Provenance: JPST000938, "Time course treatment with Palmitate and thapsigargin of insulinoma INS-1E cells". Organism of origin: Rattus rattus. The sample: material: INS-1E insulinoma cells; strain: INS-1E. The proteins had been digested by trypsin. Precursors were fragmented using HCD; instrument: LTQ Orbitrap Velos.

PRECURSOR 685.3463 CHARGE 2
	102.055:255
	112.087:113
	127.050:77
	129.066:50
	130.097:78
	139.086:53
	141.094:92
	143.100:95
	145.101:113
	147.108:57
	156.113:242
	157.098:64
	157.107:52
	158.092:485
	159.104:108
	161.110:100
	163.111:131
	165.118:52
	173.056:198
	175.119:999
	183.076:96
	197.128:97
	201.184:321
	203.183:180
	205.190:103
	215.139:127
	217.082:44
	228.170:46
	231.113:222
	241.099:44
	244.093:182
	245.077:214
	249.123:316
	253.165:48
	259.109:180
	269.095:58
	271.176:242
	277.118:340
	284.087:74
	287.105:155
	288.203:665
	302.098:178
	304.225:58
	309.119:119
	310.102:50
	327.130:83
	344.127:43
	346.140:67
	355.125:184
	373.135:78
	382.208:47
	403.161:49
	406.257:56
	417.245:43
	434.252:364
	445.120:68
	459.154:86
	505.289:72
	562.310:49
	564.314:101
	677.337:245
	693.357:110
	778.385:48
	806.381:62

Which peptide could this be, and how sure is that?
[+304.2054]-EAGDEFELR [high, 99%]

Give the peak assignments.
102.055 = imm. E, 112.087 = imm. R-NH3, 157.107 = y1-H2O, 158.092 = y1-NH3, 175.119 = y1, 244.093 = internal AGD, 271.176 = y2-NH3, 284.087 = internal GDE-H2O, 288.203 = y2, 302.098 = internal GDE, 373.135 = internal AGDE, 406.257 = a1, 417.245 = y3, 434.252 = b1, 505.289 = b2, 562.310 = b3, 564.314 = y4, 677.337 = b4, 693.357 = y5, 778.385 = a5, 806.381 = b5

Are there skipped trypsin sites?
There are none.

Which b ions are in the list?
b1, b2, b3, b4 and b5.